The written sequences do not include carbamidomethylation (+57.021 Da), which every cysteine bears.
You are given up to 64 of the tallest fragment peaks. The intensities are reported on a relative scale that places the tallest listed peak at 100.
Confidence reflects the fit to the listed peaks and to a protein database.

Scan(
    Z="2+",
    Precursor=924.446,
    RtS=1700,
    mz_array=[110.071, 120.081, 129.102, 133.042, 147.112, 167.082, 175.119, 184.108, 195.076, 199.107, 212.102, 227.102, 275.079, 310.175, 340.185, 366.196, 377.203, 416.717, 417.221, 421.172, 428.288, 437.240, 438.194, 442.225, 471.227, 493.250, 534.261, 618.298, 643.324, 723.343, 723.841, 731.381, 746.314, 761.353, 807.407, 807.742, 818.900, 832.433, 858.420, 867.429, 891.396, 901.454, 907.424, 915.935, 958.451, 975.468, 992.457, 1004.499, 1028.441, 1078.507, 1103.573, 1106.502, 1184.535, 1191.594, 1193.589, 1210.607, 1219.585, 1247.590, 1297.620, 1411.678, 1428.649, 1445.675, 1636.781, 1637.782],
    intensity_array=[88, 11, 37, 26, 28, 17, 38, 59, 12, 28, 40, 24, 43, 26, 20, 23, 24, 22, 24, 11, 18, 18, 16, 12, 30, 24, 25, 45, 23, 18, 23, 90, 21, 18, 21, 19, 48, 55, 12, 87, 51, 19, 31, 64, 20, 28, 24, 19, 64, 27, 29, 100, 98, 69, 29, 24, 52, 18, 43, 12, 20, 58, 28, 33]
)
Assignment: NPPELIGVHCTHGFNR (confidence 0.90)
Elemental formula: C80H122N26O23S; Monoisotopic mass: 1846.8897 Da; Share of listed intensity explained: 42%; Backbone bonds with an ion: 9 of 15; Protein match: mRNA-capping enzyme (RNGTT, O60942); Organism: Homo sapiens; Precursor neutral mass: 1846.877 Da
Peak labels: y10 1184.535, Imm-H 110.071, y15++ 867.429, y8 1028.441, precursor-NH3++ 915.935, a2 184.108, y7 891.396, y14++ 818.900, y11 1297.620, b2 212.102, y1 175.119, y14 isotope 1637.782, y14 1636.781, Imm-C(cam) 133.042, b5-NH3 534.261, y4 493.250, internal PEL 340.185, internal PPEL 437.240, b4 438.194, b2-NH3 195.076, y15-H2O++ 858.420, b4-NH3 421.172, Imm-F 120.081

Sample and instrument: Taxonomy: Homo sapiens. Recorded for this sample: run type: fraction series; strain: HCCLM3; material: cells; health: hepatocellular carcinoma; method: Q Exactive, data-dependent LC-MS/MS. Fragment ions were generated by HCD.